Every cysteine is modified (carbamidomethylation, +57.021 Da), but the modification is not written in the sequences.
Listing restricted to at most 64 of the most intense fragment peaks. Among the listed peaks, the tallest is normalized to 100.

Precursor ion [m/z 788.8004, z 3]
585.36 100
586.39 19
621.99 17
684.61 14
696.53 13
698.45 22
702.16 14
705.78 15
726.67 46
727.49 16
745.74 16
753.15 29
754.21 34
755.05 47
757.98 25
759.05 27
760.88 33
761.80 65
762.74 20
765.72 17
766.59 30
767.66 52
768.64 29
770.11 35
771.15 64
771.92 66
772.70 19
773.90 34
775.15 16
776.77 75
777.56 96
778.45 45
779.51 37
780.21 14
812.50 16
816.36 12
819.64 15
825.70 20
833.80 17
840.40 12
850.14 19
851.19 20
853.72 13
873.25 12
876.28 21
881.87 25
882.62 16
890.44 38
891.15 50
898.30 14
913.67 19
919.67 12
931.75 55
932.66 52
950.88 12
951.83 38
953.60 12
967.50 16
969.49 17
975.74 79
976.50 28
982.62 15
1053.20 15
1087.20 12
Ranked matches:
1) ILKLEVLTNLANETNIPTVLR, 90%
Formula: C106H186N28O32 | Calculated mass: 2363.3788 Da | Mass error: +0.2 ppm | Explained intensity: 18% | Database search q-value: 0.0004 | Source protein: AP-3 complex subunit beta-2 (Ap3b2, Q9JME5) | Species: Mus musculus | Measured neutral mass: 2363.379 Da | Stretches of unproven order: I1-V6, L7-E13, P17-R21
Peak assignments: [(585.36, "y5+"), (586.39, "y5+ 13C"), (696.53, "b6+"), (698.45, "y6+"), (726.67, "b13++"), (776.77, "b14++"), (812.50, "y7+"), (890.44, "b16++"), (913.67, "y8+")]

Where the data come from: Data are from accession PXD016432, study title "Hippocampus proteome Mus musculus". The sample was prepared from Mus musculus. The digestion used trypsin. Setup: Orbitrap Fusion ETD, CID. MS2 resolution: low (0.5 m/z tolerance).